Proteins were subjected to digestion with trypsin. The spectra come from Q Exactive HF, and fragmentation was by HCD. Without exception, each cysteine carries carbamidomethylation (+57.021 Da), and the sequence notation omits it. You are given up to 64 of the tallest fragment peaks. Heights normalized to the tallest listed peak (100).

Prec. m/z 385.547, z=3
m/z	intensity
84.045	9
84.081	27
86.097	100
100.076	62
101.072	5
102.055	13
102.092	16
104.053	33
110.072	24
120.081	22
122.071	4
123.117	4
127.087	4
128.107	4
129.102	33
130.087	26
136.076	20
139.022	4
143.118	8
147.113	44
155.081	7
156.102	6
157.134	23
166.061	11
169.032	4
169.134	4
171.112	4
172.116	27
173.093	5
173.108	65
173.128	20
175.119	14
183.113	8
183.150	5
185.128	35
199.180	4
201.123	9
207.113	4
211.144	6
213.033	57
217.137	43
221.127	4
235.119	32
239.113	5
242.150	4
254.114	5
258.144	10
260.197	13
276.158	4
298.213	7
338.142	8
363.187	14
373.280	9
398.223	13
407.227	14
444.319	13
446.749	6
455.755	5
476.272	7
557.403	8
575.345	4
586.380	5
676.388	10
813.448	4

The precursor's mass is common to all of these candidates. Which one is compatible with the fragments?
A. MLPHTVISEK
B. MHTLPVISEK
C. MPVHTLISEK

A fits best. Matching b and y ions: 9 for A, 5 for B and 4 for C.

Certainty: 99%
Assignments: imm E-H2O (84.045), imm K-NH3 (84.081), imm L/I (86.097), imm E (102.055), imm M (104.053), imm H (110.072), y_1-H2O (129.102), y_1-NH3 (130.087), y_1 (147.113), y_3-H2O^2 (173.093), a_2 (217.137), y_2-H2O (258.144), y_2 (276.158), y_3 (363.187), y_7-H2O^2 (398.223), y_7^2 (407.227), y_8-H2O^2 (446.749), y_8^2 (455.755), y_4 (476.272), y_5 (575.345), y_6 (676.388), y_7 (813.448)